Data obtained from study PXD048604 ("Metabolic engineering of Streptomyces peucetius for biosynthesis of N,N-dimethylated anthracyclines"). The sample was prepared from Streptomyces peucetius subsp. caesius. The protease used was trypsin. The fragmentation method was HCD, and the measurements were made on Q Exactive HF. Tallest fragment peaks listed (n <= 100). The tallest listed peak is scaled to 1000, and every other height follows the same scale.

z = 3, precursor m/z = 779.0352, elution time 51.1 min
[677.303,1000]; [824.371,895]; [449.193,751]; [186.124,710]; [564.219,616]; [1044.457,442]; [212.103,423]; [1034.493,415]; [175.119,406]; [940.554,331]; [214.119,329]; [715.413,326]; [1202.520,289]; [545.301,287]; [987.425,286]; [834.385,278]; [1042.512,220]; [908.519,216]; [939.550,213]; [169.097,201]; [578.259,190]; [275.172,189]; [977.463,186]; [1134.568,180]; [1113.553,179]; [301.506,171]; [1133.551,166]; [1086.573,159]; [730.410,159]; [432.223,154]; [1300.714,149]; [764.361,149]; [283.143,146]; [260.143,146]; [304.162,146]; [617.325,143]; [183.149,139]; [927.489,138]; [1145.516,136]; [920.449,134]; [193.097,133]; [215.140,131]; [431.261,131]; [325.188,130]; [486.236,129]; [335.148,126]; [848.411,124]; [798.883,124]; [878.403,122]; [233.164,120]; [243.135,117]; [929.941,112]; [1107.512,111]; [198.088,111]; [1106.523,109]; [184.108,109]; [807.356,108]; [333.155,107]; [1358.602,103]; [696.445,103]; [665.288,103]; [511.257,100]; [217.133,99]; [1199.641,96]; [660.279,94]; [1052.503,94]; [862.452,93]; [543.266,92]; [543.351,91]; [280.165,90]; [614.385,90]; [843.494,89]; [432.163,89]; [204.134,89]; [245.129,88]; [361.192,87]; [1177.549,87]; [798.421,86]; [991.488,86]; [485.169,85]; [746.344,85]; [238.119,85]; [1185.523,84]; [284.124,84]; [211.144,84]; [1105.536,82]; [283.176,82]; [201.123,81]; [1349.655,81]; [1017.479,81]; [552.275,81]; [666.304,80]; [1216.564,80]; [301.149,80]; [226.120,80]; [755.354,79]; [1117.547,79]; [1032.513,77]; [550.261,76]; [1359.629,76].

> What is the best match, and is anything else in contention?
NVSPDHLDVGVGTGYFLDNC(cam)R
Est. probability: 0.99

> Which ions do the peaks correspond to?
y5+ 677.303, y6+ 824.371, y3+ 449.193, a2+ 186.124, y4+ 564.219, y8+ 1044.457, b10+ 1034.493, y1+ 175.119, b2+ 214.119, y10+ 1202.520, y7+ 987.425, y15-H2O++ 834.385, internal PDHLD 578.259, b9+ 977.463, b11+ 1133.551, b3-H2O+ 283.143, y9+ 1145.516, y2+ 335.148, b8+ 878.403, y6-NH3+ 807.356, y12+ 1358.602, y5-NH3+ 660.279, y3-NH3+ 432.163, b7-NH3+ 746.344, b3-NH3+ 284.124, b10-NH3+ 1017.479, b14-NH3++ 666.304, b3+ 301.149

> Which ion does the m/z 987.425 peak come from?
The ion at m/z 987.425 is y7+, corresponding to the last 7 residues (YFLDNCR), charge 1+.

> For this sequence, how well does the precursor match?
Theoretical m/z 779.0306; mass error +5.9 ppm.

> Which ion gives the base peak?
The peak at m/z 677.303 is y5+: the last 5 residues (LDNCR), charge 1+.